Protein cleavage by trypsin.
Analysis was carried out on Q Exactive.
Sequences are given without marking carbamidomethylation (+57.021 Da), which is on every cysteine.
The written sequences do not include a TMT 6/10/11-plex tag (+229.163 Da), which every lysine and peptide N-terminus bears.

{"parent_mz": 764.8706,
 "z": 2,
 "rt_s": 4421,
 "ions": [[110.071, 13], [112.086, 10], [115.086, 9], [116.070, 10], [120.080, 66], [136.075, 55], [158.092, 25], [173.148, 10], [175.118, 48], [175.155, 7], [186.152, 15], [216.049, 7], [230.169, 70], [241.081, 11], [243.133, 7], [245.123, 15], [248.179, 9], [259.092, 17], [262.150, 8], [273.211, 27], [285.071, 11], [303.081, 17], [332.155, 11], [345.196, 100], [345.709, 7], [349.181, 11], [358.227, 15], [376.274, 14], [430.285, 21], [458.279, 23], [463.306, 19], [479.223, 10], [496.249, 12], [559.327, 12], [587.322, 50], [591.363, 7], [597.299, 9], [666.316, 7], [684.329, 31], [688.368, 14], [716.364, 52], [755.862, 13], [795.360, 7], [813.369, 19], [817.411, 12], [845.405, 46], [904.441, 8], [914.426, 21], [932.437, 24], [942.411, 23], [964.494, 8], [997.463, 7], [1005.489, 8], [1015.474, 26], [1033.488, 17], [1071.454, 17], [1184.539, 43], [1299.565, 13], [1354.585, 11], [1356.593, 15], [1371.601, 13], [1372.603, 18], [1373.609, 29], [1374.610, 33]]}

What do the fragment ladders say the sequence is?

Precursor record: m/z 764.8706 | charge 2+ | neutral mass 1527.727 Da.

In the y series, reading runs from the C-terminus and begins at water plus a proton (19.018):
y1 175.118: +156.100 = R
y2 262.150: +87.032 = S
y3 349.181: +87.031 = S
y4 496.249: +147.068 = F
y5 597.299: +101.050 = T
y6 684.329: +87.030 = S
y7 813.369: +129.040 = E
y8 942.411: +129.042 = E
y9 1071.454: +129.043 = perhaps E
y10 1184.539: +113.085 = L/I
Delta (MH+ - last y): 344.19 = D with the terminal +229.16

b series read N-terminus first; origin at a proton (1.007):
b1 345.196: +344.189 = D with the terminal +229.16
b2 458.279: +113.083 = L/I
b3 587.322: +129.043 = perhaps E
b4 716.364: +129.042 = E
b5 845.405: +129.041 = E
b6 932.437: +87.032 = S
b7 1033.488: +101.051 = T

Sequence with mass gaps: DL[129.043 Da]EESTFSSR. Mass does not tell L from I, so L stands for either.

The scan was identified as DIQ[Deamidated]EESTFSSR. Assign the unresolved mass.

129.043 = Q[Deamidated] (calculated 129.043)
Whole peptide: calculated 1527.726 Da, measured 1527.727.

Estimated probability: 0.99
Assigned peaks: 345.196 b1, 230.169 whole tag, 120.080 imm F, 716.364 b4, 587.322 b3, 175.118 y1, 845.405 b5, 1184.539 y10, 684.329 y6, 1015.474 b7-H2O, 158.092 y1-NH3, 932.437 b6, 942.411 y8, 458.279 b2, 914.426 b6-H2O, 430.285 a2, 813.369 y7, 1071.454 y9, 259.092 internal Q[Deamidated]E, 1033.488 b7, 245.123 y2-NH3, 688.368 a4, 755.862 precursor-H2O++, 559.327 a3, 817.411 a5, 496.249 y4, 332.155 y3-NH3, 241.081 internal Q[Deamidated]E-H2O, 349.181 y3, 112.086 imm R-NH3, 479.223 y4-NH3, 597.299 y5, 1005.489 a7, 904.441 a6, 262.150 y2, 795.360 y7-H2O, 666.316 y6-H2O, 243.133 internal IQ[Deamidated]